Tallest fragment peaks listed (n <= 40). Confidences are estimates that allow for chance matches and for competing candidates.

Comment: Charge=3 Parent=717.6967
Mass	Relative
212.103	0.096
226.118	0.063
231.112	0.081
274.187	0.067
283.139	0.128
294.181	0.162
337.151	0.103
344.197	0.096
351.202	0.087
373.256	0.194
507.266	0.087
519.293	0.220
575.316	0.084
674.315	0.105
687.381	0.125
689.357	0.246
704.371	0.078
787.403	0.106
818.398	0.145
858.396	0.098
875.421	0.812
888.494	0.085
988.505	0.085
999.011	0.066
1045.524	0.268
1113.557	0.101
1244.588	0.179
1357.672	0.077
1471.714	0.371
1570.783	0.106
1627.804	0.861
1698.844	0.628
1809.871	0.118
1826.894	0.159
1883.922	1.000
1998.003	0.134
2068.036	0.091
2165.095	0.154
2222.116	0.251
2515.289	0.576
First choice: MSGVDAIIFTAGIGENSDVVR, near certain, 99%
Modifications: none
Molecular formula: C92H151N25O32S
Calculated mass: 2150.0678 Da
Bond coverage: 10 of 20
From protein: Acetate kinase (ackA, A0A0B6ANN3)
Organism: Priestia megaterium
Neutral mass: 2150.068 Da
Order taken from the database: M1-I7, F9-A11, S17-D18, V20-R21
Assignments: y2 (274.19); y3 (373.26); y5 (575.32); b7 (674.32); y6 (689.36); b8 (787.40); y7 (818.40); y8-NH3 (858.40); y8 (875.42); y9 (988.51); y10 (1045.52)

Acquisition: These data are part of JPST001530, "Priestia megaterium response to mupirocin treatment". Derived from Priestia megaterium NBRC 15308 = ATCC 14581. Sample conditions: strain: NBRC 15308 (ATCC 14581). Protein cleavage by trypsin. MS used: Q Exactive.